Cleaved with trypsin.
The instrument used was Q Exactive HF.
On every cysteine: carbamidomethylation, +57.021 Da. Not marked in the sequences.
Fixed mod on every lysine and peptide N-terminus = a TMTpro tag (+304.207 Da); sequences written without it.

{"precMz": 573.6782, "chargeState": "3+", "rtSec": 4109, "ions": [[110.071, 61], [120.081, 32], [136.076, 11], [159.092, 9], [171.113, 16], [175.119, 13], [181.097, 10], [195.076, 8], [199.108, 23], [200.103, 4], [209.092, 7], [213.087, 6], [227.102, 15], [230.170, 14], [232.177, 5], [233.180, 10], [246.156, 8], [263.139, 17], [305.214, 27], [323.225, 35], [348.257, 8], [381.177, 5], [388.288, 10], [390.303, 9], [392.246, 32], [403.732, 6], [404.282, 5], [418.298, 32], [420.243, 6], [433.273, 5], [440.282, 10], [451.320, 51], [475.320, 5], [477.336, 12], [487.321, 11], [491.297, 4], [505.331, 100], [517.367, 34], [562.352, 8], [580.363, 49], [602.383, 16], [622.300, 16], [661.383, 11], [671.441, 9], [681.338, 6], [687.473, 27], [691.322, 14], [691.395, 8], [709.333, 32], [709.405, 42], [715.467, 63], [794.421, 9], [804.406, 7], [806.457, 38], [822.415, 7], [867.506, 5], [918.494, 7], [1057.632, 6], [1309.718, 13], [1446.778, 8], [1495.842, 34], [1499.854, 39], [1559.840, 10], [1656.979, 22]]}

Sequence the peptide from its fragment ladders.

Precursor m/z = 573.6782, charge = 3+, neutral mass = 1718.013 Da.

y series, reading in from the C-terminus, initial value water plus a proton (19.018):
y1 451.320: +432.302 = K(+304.21)
y2 580.363: +129.043 = E
y3 709.405: +129.042 = E
y4 806.457: +97.052 = P
Spacing between the final y ion and MH+: 912.56 = a stretch that the mass alone does not identify

For the b series, read from the N-terminus and start from a proton (1.007):
b1 392.246: +391.239 = S with the terminal +304.21
b2 505.331: +113.085 = L/I
b3 602.383: +97.052 = P
b4 715.467: +113.084 = L/I

Joining the ladders at b 715.467 and y 806.457: 198.10 = perhaps P + T (order unknown)

What the steps support is SLPL(198.10 Da)PEEK; they leave the rest open. Read L as L or I.

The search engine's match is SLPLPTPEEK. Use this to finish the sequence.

198.10 Da is PT, whose residues add up to 198.100.
Its calculated mass is 1718.011 Da, and the precursor gives 1718.013.

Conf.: 0.99
Labelled peaks:
y1: 451.320
y2: 580.363
y3: 709.405
y4: 806.457
y4^2: 403.732
b1: 392.246
b2: 505.331
b3: 602.383
b4: 715.467
y2-18: 562.352
y3-18: 691.395
b2-18: 487.321
a2: 477.336
a4: 687.473
tag ion: 305.214